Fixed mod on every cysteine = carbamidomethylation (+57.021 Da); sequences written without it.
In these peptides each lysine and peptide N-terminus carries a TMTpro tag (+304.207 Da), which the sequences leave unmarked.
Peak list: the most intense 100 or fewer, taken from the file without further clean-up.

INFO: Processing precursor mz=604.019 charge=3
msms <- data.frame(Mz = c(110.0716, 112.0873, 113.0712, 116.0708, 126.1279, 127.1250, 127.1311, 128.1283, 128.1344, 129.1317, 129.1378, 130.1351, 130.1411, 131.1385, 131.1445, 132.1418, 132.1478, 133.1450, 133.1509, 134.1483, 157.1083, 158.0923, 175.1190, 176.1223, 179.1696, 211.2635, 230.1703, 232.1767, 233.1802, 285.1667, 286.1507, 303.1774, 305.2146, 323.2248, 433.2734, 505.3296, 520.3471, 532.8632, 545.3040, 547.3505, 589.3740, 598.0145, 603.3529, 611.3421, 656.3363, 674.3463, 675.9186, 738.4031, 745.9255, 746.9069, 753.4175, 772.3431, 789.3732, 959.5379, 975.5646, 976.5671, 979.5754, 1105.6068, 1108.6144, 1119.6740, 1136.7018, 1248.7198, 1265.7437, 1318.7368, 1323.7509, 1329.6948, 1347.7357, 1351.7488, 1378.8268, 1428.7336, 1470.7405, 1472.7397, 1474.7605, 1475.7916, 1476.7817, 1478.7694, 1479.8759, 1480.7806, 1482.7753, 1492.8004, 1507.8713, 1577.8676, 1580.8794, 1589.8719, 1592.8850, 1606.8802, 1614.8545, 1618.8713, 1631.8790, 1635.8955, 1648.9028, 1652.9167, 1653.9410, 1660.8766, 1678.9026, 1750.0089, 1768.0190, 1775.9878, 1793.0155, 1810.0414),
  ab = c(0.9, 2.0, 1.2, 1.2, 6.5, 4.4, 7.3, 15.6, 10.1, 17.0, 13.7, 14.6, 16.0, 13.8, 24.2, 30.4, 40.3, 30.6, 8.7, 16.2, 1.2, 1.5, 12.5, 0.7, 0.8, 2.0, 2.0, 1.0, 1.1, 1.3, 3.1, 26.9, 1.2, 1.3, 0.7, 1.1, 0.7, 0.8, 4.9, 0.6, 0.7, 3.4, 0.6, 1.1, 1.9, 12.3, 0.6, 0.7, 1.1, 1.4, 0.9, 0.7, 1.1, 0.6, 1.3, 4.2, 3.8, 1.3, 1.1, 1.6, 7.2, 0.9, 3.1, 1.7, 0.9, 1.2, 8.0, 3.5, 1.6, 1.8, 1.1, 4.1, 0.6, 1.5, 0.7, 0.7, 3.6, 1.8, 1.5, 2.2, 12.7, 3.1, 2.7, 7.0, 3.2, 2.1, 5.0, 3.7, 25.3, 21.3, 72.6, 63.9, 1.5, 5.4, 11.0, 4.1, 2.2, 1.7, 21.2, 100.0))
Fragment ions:
p: 1810.0414
reporter: 132.1478
reporter: 133.1450
reporter: 132.1418
y2: 303.1774
reporter: 131.1445
reporter: 129.1317
reporter: 134.1483
reporter: 130.1411
reporter: 128.1283
reporter: 130.1351
reporter: 131.1385
reporter: 129.1378
b7: 1507.8713
y1: 175.1190
y5: 674.3463
reporter: 128.1344
reporter: 133.1509
reporter: 127.1311
b4: 1136.7018
reporter: 126.1279
y4: 545.3040
reporter: 127.1250
a7: 1479.8759
p-H2O+++: 598.0145
y2-NH3: 286.1507
b5: 1265.7437
imm R-NH3: 112.0873
y5-H2O: 656.3363
b6: 1378.8268
b4-NH3: 1119.6740
y1-NH3: 158.0923
y2-H2O: 285.1667
y1-H2O: 157.1083
intact tag: 305.2146
b7-NH3++: 745.9255
y6: 789.3732
y7++: 611.3421
b5-NH3: 1248.7198
y1 M+1: 176.1223
b2: 589.3740
y6-NH3: 772.3431
b1: 433.2734
Putative peptide: QRKDELEQR
Estimated confidence: very strong, 99%
Formula: C64[13C]14H134N20[15N]4O24
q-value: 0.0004
Order taken from the database: none

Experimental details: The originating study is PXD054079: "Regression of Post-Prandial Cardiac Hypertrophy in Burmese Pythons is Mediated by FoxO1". Species sampled: Python bivittatus. The study asks how post-prandial cardiac hypertrophy in Burmese pythons regresses during fasting after a meal. Python ventricular tissue from several feeding timepoints (2 pythons per timepoint, 2 preparations per ventricle) was profiled by TMT-based proteomics alongside transcriptomics, and FoxO1 function was tested in cultured cardiomyocytes treated with post-fed python plasma. Sample conditions: material: heart ventricle tissue; mixed: pooled feeding timepoints (TMT multiplex). Cleaved with trypsin. Spectra from Q Exactive HF-X. Fragments with a clear isotope pattern were recalculated as singly charged ions.